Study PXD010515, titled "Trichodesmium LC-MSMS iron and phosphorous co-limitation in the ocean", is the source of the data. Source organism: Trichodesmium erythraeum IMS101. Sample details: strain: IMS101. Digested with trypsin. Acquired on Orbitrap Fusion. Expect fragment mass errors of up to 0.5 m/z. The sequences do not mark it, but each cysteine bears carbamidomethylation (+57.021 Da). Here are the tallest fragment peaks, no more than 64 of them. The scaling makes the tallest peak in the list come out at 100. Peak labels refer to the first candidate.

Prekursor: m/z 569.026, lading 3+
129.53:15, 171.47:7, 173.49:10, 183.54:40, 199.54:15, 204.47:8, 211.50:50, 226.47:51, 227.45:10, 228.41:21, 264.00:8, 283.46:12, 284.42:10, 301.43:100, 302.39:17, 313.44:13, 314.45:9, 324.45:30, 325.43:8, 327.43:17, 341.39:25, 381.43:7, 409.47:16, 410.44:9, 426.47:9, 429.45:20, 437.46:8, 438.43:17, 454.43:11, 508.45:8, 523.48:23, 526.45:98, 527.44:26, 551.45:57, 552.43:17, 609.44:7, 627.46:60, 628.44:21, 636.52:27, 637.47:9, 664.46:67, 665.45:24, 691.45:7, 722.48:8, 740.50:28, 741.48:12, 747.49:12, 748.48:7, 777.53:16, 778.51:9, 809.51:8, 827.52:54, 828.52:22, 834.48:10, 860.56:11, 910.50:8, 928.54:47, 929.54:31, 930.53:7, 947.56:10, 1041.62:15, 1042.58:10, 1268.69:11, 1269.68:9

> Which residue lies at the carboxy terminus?
Lysine, written K.

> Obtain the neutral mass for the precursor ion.
It comes to 1704.056 Da, via (m/z − 1.00728) × 3.

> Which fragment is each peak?
204.47  y2 +GK
301.43  y3 +P
429.45  y4 +K
526.45  y5 +P
264.00  y5++
627.46  y6 +T
740.50  y7 +L
827.52  y8 +S
928.54  y9 +T
1041.62  y10 +L
1268.69  y13 +GGL
691.45  y14++ +I
324.45  b3 +IPL
437.46  b4 +I
551.45  b6 +GG
664.46  b7 +L
777.53  b8 +L
508.45  y5-H2O
609.44  y6-H2O
722.48  y7-H2O
910.50  y9-H2O
860.56  b9-H2O
409.47  a4
523.48  a6
636.52  a7
527.44  y5 isotope
552.43  b6 isotope
628.44  y6 isotope
665.45  b7 isotope
741.48  y7 isotope
778.51  b8 isotope
828.52  y8 isotope
929.54  y9 isotope
1042.58  y10 isotope
1269.68  y13 isotope

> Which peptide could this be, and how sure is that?
IPLIGGLLTSLTPKPGK
P(correct): 0.99

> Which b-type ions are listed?
b3, b4, b6, b7 and b8.

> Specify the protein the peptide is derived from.
Uncharacterized protein (Tery_1809, Q114K8), residues 103 to 119.

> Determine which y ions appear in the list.
y2, y3, y4, y5, y6, y7, y8, y9, y10, y13 and y14.